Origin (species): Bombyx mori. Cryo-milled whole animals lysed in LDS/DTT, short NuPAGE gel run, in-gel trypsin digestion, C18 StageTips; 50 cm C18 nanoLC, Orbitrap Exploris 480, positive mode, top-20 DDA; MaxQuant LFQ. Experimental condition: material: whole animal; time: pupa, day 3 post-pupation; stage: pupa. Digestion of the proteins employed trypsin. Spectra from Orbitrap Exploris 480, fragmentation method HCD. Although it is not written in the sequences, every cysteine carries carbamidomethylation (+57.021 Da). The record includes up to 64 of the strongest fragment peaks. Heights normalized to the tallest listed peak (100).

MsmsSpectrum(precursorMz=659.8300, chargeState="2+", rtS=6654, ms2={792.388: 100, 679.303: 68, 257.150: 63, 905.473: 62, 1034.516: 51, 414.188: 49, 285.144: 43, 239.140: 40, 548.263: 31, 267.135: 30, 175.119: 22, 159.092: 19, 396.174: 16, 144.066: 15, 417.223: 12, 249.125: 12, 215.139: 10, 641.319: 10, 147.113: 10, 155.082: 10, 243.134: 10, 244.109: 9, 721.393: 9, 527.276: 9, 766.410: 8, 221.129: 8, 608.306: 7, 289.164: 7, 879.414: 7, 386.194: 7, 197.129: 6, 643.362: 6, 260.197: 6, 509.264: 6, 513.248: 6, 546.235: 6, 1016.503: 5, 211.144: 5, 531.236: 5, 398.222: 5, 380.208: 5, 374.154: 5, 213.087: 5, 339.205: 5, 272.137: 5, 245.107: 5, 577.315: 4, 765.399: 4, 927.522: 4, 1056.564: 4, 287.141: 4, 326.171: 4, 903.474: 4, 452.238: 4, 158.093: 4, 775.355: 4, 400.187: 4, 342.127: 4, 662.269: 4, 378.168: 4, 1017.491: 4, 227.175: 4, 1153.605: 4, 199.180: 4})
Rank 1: (ac)-ELEILMMQNR
Assignment confidence: moderate, 75%
Neutral mass: 1317.645 Da
Marked peaks:
  175.12 y1
  289.16 y2
  417.22 y3
  548.26 y4
  679.30 y5
  792.39 y6
  905.47 y7
  1034.52 y8
  285.14 b2
  414.19 b3
  527.28 b4
  158.09 y1-NH3
  272.14 y2-NH3
  531.24 y4-NH3
  775.36 y6-NH3
  1016.50 y8-H2O
  1017.49 y8-NH3
  267.14 b2-H2O
  396.17 b3-H2O
  509.26 b4-H2O
  144.07 a1
  257.15 a2
  386.19 a3
  199.18 internal-IL-CO
  215.14 internal-LE-CO
  227.18 internal-IL
  243.13 internal-LE